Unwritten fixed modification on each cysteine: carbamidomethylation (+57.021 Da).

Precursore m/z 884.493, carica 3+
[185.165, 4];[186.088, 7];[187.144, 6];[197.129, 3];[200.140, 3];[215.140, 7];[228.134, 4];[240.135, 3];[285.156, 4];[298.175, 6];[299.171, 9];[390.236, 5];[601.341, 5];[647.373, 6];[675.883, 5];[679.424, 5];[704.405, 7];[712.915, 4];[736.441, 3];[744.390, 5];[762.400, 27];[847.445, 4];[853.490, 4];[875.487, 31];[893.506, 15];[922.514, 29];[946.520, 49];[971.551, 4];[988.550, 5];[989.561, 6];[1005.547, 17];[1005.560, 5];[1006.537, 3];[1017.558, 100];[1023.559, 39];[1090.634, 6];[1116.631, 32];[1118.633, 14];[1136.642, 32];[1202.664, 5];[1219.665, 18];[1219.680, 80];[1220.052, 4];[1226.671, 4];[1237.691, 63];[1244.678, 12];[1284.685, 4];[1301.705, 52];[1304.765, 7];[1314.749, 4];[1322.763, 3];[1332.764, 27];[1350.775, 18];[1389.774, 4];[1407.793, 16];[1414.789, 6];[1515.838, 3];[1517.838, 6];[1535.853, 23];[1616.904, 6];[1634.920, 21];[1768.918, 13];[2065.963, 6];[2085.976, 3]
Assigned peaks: 390.236 -> y4, 647.373 -> y7 +TVG, 762.400 -> y8 +S(+27.99), 875.487 -> y9 +I, 946.520 -> y10 +A, 1017.558 -> y11 +A, 1116.631 -> y12 +V, 1244.678 -> y13 +Q, 1301.705 -> y14 +G, 1414.789 -> y15 +I, 1515.838 -> y16 +T, 679.424 -> b6, 736.441 -> b7 +G, 922.514 -> b9 +GE, 1023.559 -> b10 +T, 1136.642 -> b11 +L, 1237.691 -> b12 +T, 1350.775 -> b13 +I, 1407.793 -> b14 +G, 704.405 -> b14++, 1535.853 -> b15 +Q, 1634.920 -> b16 +V, 853.490 -> b17++ +A, 744.390 -> y8-H2O, 1226.671 -> y13-H2O, 1284.685 -> y14-NH3, 1005.547 -> b10-H2O, 1006.537 -> b10-NH3, 1118.633 -> b11-H2O, 1219.680 -> b12-H2O, 1332.764 -> b13-H2O, 1389.774 -> b14-H2O, 1517.838 -> b15-H2O, 1616.904 -> b16-H2O, 186.088 -> int(GQ), 187.144 -> int(TL-CO), 197.129 -> int(PV), 200.140 -> int(NL-CO), 215.140 -> int(TL), 228.134 -> int(NL), 285.156 -> int(NLG), 299.171 -> int(IGQ)
Rank 1: RPVVNLGGETLTIGQVAAIS(+27.99)TVGGSVK (fairly high)
Mods: formylation on S20
Calculated monoisotopic mass: 2650.4654 Da
Share of listed intensity explained: 85%
Backbone bonds with an ion: 15 of 26
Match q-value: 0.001
Order taken from the database: R1-L6, G8-E9, T21-G23, G24-K27

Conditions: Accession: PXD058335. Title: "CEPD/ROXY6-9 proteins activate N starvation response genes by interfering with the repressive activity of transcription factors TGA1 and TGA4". In terms of species, the sample is from Arabidopsis thaliana. Proximity labeling (TurboID) was used to identify proteins near the glutaredoxin-like protein ROXY9/CEPD in Arabidopsis roots, to understand how CEPDs activate nitrogen starvation response genes through TGA1/TGA4 transcription factors. Roots from UBQ10:HA2-TurboID-ROXY9 lines (cepd quadruple mutant background) and a UBQ10:HA2-TurboID control line, grown under full-nutrition or full-to-low nitrogen transfer regimes, were biotin-labeled in 4 independent experiments. Recorded for this sample: strain: Col-0; material: root; treatment: biotin 150 µM, 1 h; extract: streptavidin pull-down of biotinylated proteins. The proteins were cleaved with trypsin. Measured on Q Exactive HF. Fragments with a clear isotope pattern were recalculated as singly charged ions.